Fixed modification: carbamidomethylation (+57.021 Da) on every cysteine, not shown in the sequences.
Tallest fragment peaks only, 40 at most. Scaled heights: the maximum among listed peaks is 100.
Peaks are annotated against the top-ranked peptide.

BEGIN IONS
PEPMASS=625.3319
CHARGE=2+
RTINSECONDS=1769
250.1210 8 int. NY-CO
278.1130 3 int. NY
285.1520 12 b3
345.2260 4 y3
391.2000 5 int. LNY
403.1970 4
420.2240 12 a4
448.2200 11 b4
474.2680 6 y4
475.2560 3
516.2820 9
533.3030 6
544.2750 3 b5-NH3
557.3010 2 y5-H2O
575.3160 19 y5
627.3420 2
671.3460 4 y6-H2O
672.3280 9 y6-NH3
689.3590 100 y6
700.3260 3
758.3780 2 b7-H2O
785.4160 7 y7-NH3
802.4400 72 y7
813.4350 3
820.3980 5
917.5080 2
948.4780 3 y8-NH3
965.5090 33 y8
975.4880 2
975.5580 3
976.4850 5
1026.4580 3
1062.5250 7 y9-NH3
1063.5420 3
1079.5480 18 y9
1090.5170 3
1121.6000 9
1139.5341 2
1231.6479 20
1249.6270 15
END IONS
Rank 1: GLNYINTEVAR
Reliability: 99%
Elemental formula: C54H88N16O18; Calculated mass: 1248.6463 Da; Mass error: +2.4 ppm; Share of listed intensity explained: 77%; Protein match: Outermembrane protein (SAMN05444388_10461, A0A1M5M656); Location: 179-189; Species: Flavobacterium johnsoniae; Observed mass: 1248.649 Da

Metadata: Sample from Flavobacterium johnsoniae. Enzyme: trypsin. Instrument: timsTOF Pro.